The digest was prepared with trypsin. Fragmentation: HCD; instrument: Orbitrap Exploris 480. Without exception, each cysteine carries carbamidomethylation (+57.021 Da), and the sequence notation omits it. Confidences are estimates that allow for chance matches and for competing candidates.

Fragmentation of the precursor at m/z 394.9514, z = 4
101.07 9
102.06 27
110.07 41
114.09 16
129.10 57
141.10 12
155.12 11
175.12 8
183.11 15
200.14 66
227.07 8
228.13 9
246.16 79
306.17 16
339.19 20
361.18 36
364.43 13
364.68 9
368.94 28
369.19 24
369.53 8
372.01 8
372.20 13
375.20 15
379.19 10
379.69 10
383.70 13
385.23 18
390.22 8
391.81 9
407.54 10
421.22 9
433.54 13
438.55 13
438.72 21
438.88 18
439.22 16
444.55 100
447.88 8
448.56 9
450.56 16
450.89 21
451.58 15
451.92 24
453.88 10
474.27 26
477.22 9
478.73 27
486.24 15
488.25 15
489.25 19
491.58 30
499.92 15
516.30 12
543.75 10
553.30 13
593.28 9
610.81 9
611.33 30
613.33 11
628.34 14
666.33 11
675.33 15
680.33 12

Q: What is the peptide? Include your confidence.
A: NIEDKTHQHIDAR
Probability correct: 99%
Other candidates: none

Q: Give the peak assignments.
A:
101.07: immonium Q
102.06: immonium E
110.07: immonium H
175.12: y(1)
200.14: a(2)
228.13: b(2)
246.16: y(2)
306.17: y(5)++
361.18: y(3)
407.54: y(10)+++
438.72: y(7)++
444.55: b(11)+++
450.56: y(11)+++
450.89: y(11)+++ 13C
474.27: y(4)
488.25: y(12)+++
489.25: y(8)++
543.75: b(9)-NH3++
553.30: y(9)++
610.81: y(10)++
611.33: y(5)
666.33: b(11)++
675.33: y(11)++

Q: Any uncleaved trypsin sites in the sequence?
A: 1 missed, following K5.